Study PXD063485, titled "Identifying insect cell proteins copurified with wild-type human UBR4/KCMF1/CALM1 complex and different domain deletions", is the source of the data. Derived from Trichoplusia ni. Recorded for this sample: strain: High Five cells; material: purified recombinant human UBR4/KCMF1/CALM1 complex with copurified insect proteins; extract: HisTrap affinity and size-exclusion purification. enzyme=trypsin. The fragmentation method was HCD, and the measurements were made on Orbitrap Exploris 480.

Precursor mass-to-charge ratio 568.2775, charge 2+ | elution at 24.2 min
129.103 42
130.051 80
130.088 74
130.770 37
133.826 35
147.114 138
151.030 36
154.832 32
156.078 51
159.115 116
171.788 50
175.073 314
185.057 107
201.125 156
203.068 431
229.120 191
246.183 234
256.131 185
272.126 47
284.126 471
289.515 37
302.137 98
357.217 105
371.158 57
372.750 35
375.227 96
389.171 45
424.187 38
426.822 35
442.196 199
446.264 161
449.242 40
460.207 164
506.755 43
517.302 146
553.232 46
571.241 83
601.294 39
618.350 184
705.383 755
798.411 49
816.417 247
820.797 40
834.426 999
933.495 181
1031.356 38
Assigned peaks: 147.114 -> y1 +K, 246.183 -> y2 +V, 375.227 -> y3 +E, 446.264 -> y4 +A, 517.302 -> y5 +A, 618.350 -> y6 +T, 705.383 -> y7 +S, 834.426 -> y8 +E, 933.495 -> y9 +V, 203.068 -> b2 +DS, 302.137 -> b3 +V, 129.103 -> y1-H2O, 130.088 -> y1-NH3, 357.217 -> y3-H2O, 816.417 -> y8-H2O, 185.057 -> b2-H2O, 284.126 -> b3-H2O, 175.073 -> a2, 201.125 -> internal VE-CO, 229.120 -> internal VE, 272.126 -> internal AAE, 389.171 -> internal ESTA
Match: DSVESTAAEVK
Match probability: 99%
Mass error: -0.0 ppm; Explained intensity: 77%; Backbone bonds with an ion: 9 of 10; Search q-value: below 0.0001; Protein match: Ankyrin-1-like isoform X1 (LOC113497879, A0A7E5VYS0); Position in protein: 2281-2291; Protein's organism: Trichoplusia ni; Measured neutral mass: 1134.540 Da; Order not fixed by the main ion series: D1-S2